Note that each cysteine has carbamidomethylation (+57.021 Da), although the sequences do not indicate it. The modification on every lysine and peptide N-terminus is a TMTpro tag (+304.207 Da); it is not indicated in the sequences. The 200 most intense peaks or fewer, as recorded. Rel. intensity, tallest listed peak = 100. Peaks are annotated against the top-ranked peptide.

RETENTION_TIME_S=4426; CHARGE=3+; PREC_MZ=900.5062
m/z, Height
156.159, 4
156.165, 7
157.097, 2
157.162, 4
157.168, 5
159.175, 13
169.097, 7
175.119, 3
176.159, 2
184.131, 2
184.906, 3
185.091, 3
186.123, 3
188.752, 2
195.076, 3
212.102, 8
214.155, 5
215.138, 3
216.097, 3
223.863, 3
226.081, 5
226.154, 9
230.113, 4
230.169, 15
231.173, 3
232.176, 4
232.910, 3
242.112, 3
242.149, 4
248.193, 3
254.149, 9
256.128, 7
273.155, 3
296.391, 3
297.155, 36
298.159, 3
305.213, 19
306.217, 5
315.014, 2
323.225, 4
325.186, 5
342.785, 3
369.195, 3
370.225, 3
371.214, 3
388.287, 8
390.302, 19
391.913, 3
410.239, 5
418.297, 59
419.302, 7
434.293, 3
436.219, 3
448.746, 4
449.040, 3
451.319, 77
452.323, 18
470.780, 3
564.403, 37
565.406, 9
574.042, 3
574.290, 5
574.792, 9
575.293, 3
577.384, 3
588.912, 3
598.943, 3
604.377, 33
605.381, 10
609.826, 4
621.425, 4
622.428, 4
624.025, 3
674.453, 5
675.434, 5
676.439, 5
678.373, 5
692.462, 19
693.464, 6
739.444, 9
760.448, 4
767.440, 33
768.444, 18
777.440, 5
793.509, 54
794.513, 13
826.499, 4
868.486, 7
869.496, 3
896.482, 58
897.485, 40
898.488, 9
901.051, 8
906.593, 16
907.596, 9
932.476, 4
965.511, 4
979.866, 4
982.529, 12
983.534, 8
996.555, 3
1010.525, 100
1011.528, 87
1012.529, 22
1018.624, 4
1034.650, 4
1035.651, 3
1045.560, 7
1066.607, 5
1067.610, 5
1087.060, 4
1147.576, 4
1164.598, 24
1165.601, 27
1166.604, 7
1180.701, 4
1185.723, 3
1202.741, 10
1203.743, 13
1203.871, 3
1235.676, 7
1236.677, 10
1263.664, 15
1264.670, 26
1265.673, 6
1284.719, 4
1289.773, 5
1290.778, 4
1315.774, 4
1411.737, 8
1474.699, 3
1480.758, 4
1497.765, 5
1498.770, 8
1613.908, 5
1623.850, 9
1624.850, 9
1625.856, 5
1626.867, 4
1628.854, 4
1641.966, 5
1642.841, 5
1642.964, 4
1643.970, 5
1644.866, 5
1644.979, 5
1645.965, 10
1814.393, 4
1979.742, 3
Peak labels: internal GV 157.10, internal PA 169.10, internal SP 185.09, internal NP 212.10, internal QL-CO 214.16, internal LT 215.14, internal TQ 230.11, internal QL 242.15, internal PGV 254.15, internal SPA 256.13, internal PAQ 297.16, internal PAQ iso1 298.16, intact tag 305.21, intact tag iso1 306.22, a1+ 390.30, internal PAQL 410.24, b1+ 418.30, b1+ iso1 419.30, y1-NH3+ 434.29, y1+ 451.32, y1+ iso1 452.32, y2+ 564.40, y2+ iso1 565.41, b2+ 604.38, b2+ iso1 605.38, y3-H2O+ 674.45, y3-NH3+ 675.43, y3+ 692.46, y3+ iso1 693.46, a3+ 739.44, b3+ 767.44, b3+ iso1 768.44, y4+ 793.51, y4+ iso1 794.51, a4+ 868.49, a4+ iso1 869.50, b4+ 896.48, b4+ iso1 897.49, b4+ iso2 898.49, y5+ 906.59, y5+ iso1 907.60, a5+ 982.53, a5+ iso1 983.53, b5+ 1010.53, b5+ iso1 1011.53, b5+ iso2 1012.53, y6+ 1034.65, y6+ iso1 1035.65, b7-NH3+ 1147.58, b7+ 1164.60, b7+ iso1 1165.60, b7+ iso2 1166.60, y8-NH3+ 1185.72, y8+ 1202.74, y8+ iso1 1203.74, a8+ 1235.68, a8+ iso1 1236.68, b8+ 1263.66, y9+ 1289.77, y9+ iso1 1290.78, b10+ 1497.77, b10+ iso1 1498.77
Leading candidate: LWYENPGVFSPAQLTQIK
Match probability: 99%
Could also be: nothing close
Modifications: only the fixed ones
Elemental formula: C115[13C]14H197N25[15N]4O33
Precursor mass error: -0.4 ppm
Backbone bonds with an ion: 15 of 17
Precursor neutral mass: 2698.497 Da
Residues the ladder does not order: P6-G7, P11-A12

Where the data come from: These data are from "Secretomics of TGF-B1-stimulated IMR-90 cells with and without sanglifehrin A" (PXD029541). Species sampled: Homo sapiens. Sample details: strain: IMR-90; material: lung fibroblast culture supernatant (secretome); method: TMT multiplexed, Orbitrap Fusion Lumos; extract: tryptic peptides. The peptides come from proteins digested with trypsin.